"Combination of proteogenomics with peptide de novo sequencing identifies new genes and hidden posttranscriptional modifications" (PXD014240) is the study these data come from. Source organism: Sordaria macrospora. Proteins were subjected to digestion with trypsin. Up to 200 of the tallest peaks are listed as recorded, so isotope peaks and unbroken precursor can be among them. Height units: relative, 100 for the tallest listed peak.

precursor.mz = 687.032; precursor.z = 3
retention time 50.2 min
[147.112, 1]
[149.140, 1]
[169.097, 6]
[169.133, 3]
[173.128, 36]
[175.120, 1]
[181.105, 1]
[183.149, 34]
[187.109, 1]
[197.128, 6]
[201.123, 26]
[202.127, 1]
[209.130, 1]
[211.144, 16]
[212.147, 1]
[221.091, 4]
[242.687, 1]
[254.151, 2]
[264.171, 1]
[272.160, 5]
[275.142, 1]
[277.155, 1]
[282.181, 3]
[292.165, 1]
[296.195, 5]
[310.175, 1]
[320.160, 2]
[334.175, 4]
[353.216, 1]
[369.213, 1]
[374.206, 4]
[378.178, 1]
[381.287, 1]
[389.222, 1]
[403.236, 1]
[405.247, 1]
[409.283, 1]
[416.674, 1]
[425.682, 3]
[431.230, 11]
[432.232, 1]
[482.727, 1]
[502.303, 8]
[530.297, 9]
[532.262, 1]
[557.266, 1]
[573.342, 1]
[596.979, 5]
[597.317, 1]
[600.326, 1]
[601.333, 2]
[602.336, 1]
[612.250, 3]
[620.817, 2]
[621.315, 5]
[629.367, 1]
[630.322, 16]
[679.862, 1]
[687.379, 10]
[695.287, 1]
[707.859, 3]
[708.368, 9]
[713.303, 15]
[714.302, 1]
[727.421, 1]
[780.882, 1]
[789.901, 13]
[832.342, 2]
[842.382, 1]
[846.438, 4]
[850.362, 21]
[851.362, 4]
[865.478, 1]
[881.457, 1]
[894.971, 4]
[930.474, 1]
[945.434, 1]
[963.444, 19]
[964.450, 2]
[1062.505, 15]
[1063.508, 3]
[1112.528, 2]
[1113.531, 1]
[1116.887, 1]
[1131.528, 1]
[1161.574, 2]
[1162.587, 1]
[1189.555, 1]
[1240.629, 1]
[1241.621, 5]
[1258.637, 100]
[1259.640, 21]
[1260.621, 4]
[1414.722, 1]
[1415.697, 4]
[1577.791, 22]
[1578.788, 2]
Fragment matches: 147.11 is y1 | 378.18 is y3 | 612.25 is y5 | 713.30 is y6 | 850.36 is y7 | 425.68 is y7(2+) | 963.44 is y8 | 1062.51 is y9 | 1161.57 is y10 | 1258.64 is y11 | 1414.72 is y13 | 707.86 is y13(2+) | 1577.79 is y14 | 201.12 is b2 | 272.16 is b3 | 369.21 is b4 | 695.29 is y6-H2O | 832.34 is y7-H2O | 416.67 is y7-H2O(2+) | 945.43 is y8-H2O | 1240.63 is y11-H2O | 1241.62 is y11-NH3 | 620.82 is y11-H2O(2+) | 621.32 is y11-NH3(2+) | 780.88 is y14-NH3(2+) | 254.15 is b3-H2O | 173.13 is a2 | 169.10 is AP internal | 169.13 is VP-CO internal | 183.15 is PI-CO internal | 197.13 is VP internal | 211.14 is PI internal | 221.09 is YG internal | 277.16 is IY internal | 282.18 is IAP internal | 296.20 is VPV internal | 320.16 is YGV internal | 334.18 is IYG internal | 353.22 is GVPV internal | 374.21 is PIY internal | 409.28 is PVVL internal | 431.23 is PIYG internal | 530.30 is PIYGV internal | 202.13 is b2 iso1 | 212.15 is PI internal iso1 | 432.23 is PIYG internal iso1 | 714.30 is y6 iso1 | 851.36 is y7 iso1 | 964.45 is y8 iso1 | 1063.51 is y9 iso1 | 1162.59 is y10 iso1 | 1259.64 is y11 iso1 | 1578.79 is y14 iso1
Proposed peptide: SIAPIYGVPVVLHTD[Dehydrated]HC[Carbamidomethyl]AK (confidence 85%)
Elemental formula: C94H147N25O25S
Explained intensity: 80%
Backbone bonds with an ion: 14 of 18
Protein match: Fructose-bisphosphate aldolase (SMACR_08213, A0A8S8ZDL3)
Protein positions: 98-116
Organism: Sordaria macrospora
Order not shown by the fragments: S1-I2, G7-V8, D15-H16, C17-A18